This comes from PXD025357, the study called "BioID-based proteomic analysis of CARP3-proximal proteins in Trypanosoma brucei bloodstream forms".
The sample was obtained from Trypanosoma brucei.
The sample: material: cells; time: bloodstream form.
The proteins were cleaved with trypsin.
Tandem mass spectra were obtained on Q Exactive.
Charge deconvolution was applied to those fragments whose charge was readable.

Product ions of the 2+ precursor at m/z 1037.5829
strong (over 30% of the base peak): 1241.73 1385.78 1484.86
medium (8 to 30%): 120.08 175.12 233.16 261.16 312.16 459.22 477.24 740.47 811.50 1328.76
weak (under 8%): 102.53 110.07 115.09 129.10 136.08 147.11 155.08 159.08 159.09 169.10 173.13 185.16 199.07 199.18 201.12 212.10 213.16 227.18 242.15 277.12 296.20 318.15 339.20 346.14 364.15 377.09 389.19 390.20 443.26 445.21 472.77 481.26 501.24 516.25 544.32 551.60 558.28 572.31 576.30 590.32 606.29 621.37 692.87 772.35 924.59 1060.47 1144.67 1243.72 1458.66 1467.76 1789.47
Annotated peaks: y1 +R at 175.12, y6 at 740.47, y7 +A at 811.50, y8 +I at 924.59, y10 +GY at 1144.67, y11 +P at 1241.73, y11^2 at 621.37, y12 +S at 1328.76, y13 +G at 1385.78, y14 +V at 1484.86, b2 +IF at 261.16, b3 +E at 390.20, b4 +S at 477.24, b5 +I at 590.32, b4-H2O at 459.22, b5-H2O at 572.31, a2 at 233.16, internal-PG at 155.08, internal-AP at 169.10, internal-SI-CO at 173.13, internal-IV-CO at 185.16, internal-IL-CO at 199.18, internal-SI at 201.12, internal-IV at 213.16, internal-IL at 227.18, internal-FE at 277.12, internal-PGY at 318.15, internal-FES-H2O at 346.14, internal-FES at 364.15, immonium F at 120.08, immonium Y at 136.08
Best match: IFESIVGSPGYIAPEILLR
Confidence: 99%
Also possible: none
Molecular formula: C98H156N22O27
Error: +0.1 ppm
Bond coverage: 12 of 18
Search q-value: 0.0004
Protein match: non-specific serine/threonine protein kinase (Tb07.10C21.210, Q582J2)
Position in protein: 295-313
Taxon: Trypanosoma brucei
Measured neutral mass: 2073.151 Da